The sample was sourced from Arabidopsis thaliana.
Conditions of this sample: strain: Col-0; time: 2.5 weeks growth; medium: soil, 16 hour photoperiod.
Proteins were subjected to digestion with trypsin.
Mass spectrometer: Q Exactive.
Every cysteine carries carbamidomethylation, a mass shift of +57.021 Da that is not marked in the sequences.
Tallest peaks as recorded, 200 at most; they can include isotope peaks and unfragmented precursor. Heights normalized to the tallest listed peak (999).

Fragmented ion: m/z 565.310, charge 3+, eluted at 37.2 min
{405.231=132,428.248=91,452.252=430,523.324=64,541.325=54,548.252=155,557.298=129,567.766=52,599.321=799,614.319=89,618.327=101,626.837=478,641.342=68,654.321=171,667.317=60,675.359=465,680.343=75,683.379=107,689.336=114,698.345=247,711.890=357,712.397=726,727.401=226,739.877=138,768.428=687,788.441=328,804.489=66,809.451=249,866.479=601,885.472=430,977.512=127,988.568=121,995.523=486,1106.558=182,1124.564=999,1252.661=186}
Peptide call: SALGLKEQ[Deamidated]GPLFGFTK 99%
Modifications: deamidation on Q8 | Chemical formula: C79H124N18O23 | Monoisotopic mass: 1692.9087 Da | Explained intensity: 74% | Bonds covered: 11 of 15 | Measured neutral mass: 1692.908 Da
Peaks accounted for: {"405.231": "y7^2", "428.248": "internal GLKE", "452.252": "y4", "599.321": "y5", "618.327": "y11-17^2", "626.837": "y11^2", "641.342": "b13-18^2", "683.379": "y12^2", "711.890": "y13^2", "712.397": "y6", "768.428": "y14^2", "809.451": "y7", "866.479": "y8", "885.472": "b9", "977.512": "y9-18", "995.523": "y9", "1106.558": "y10-18", "1124.564": "y10", "1252.661": "y11"}